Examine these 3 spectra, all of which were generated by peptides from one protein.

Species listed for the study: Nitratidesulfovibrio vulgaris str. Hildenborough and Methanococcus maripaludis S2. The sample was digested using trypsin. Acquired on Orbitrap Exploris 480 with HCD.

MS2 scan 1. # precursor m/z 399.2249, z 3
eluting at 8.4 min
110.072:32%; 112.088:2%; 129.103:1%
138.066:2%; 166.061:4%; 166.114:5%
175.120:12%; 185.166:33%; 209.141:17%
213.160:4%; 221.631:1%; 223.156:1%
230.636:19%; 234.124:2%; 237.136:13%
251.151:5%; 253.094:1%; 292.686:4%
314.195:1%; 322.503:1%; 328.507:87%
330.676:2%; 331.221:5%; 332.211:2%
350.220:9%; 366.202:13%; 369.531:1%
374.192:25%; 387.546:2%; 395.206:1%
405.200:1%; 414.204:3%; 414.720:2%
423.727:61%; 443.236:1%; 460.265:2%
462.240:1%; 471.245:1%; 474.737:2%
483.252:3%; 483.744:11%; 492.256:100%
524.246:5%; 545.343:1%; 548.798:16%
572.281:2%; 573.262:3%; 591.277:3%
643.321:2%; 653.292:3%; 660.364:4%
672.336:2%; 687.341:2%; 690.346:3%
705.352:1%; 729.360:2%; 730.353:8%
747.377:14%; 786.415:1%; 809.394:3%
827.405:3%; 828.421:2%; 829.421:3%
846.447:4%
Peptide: VIHVSAEERR
Confidence: 99%
Could also be: nothing close
Fragment assignments:
  175.12 y1
  331.22 y2
  166.11 y2++
  460.27 y3
  230.64 y3++
  330.68 y5++
  747.38 y6
  374.19 y6++
  846.45 y7
  423.73 y7++
  492.26 y8++
  328.51 y8+++
  548.80 y9++
  366.20 y9+++
  213.16 b2
  350.22 b3
  314.20 y2-NH3
  443.24 y3-NH3
  221.63 y3-H2O++
  572.28 y4-NH3
  643.32 y5-NH3
  729.36 y6-H2O
  730.35 y6-NH3
  829.42 y7-NH3
  414.72 y7-H2O++
  483.25 y8-H2O++
  483.74 y8-NH3++
  332.21 b3-H2O
  185.17 a2
  209.14 int(HV-CO)
  223.16 int(IH-CO)
  237.14 int(HV)
  251.15 int(IH)
  395.21 int(HVSA)
  110.07 H immonium
  112.09 R-NH3 immonium

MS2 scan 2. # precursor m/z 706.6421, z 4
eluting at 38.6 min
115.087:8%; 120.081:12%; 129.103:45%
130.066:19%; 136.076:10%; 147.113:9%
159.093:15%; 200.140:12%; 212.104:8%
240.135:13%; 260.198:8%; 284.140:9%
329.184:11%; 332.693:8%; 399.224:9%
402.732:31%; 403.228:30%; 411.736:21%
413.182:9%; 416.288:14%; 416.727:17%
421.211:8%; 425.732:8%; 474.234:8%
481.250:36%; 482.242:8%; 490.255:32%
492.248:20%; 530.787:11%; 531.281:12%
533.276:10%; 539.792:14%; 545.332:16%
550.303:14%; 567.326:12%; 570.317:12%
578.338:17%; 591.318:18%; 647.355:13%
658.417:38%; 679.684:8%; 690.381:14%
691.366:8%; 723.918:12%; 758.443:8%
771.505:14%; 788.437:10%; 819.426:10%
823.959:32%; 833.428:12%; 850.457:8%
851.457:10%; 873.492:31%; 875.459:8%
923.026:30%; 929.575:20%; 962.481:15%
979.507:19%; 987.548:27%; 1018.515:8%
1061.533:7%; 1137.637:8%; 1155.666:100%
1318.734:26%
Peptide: QVKPNPWEVVAEKYPEGTILEGVIK
Confidence: 99%
Could also be: nothing close
Fragment assignments:
  147.11 y1
  260.20 y2
  416.29 y4
  545.33 y5
  658.42 y6
  771.51 y7
  929.58 y9
  1155.67 y11
  578.34 y11++
  1318.73 y12
  723.92 y13++
  788.44 y14++
  823.96 y15++
  873.49 y16++
  923.03 y17++
  987.55 y18++
  567.33 b5
  332.69 b6++
  850.46 b7
  425.73 b7++
  979.51 b8
  490.26 b8++
  539.79 b9++
  129.10 y1-H2O
  550.30 b5-NH3
  647.36 b6-NH3
  833.43 b7-NH3
  416.73 b7-H2O++
  962.48 b8-NH3
  481.25 b8-H2O++
  1061.53 b9-NH3
  530.79 b9-H2O++
  531.28 b9-NH3++
  1018.52 b18-NH3++
  200.14 a2
  212.10 int(PN)
  284.14 int(PW)
  329.18 int(AEK)
  399.22 int(EVVA)
  413.18 int(PWE)
  421.21 int(EKY)
  492.25 int(AEKY)
  136.08 Y immonium
  159.09 W immonium

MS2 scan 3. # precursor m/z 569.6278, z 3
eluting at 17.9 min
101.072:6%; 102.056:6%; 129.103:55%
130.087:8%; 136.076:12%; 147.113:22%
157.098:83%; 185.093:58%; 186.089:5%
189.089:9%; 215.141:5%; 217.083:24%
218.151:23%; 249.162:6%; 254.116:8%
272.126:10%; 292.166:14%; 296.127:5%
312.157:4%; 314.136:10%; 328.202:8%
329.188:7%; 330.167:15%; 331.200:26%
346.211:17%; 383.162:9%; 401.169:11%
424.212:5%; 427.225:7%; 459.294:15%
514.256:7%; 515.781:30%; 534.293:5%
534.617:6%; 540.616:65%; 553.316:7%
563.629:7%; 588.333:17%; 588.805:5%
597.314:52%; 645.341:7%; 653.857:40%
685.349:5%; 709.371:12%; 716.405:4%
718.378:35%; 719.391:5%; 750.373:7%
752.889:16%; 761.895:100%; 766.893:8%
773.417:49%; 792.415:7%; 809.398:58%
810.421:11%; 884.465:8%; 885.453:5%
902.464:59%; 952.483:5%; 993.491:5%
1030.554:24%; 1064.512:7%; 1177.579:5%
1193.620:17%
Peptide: SPSEIYKEGQEIQAK
Confidence: 99%
Could also be: nothing close
Fragment assignments:
  147.11 y1
  218.15 y2
  346.21 y3
  459.29 y4
  588.33 y5
  716.41 y6
  773.42 y7
  902.46 y8
  1030.55 y9
  515.78 y9++
  1193.62 y10
  597.31 y10++
  653.86 y11++
  718.38 y12++
  761.90 y13++
  810.42 y14++
  540.62 y14+++
  185.09 b2
  272.13 b3
  401.17 b4
  514.26 b5
  129.10 y1-H2O
  130.09 y1-NH3
  328.20 y3-H2O
  329.19 y3-NH3
  588.81 y10-NH3++
  645.34 y11-NH3++
  709.37 y12-H2O++
  752.89 y13-H2O++
  254.12 b3-H2O
  383.16 b4-H2O
  157.10 a2
  563.63 p-H2O+++
  186.09 int(GQ)
  189.09 int(SE-CO)
  217.08 int(SE)
  292.17 int(YK)
  296.13 int(PSE-H2O)
  312.16 int(SEI-H2O)
  314.14 int(PSE)
  330.17 int(SEI)
  534.29 int(EIYK)
  101.07 Q immonium
  102.06 E immonium
  136.08 Y immonium

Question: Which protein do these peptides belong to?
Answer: Small ribosomal subunit protein bS1 (rpsA, Q726F8, Nitratidesulfovibrio vulgaris).

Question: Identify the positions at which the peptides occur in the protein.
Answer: QVKPNPWEVVAEKYPEGTILEGVIK (364-388), SPSEIYKEGQEIQAK (506-520), VIHVSAEERR (521-530).

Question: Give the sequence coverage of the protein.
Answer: Out of 577 residues, 50; that is 9%.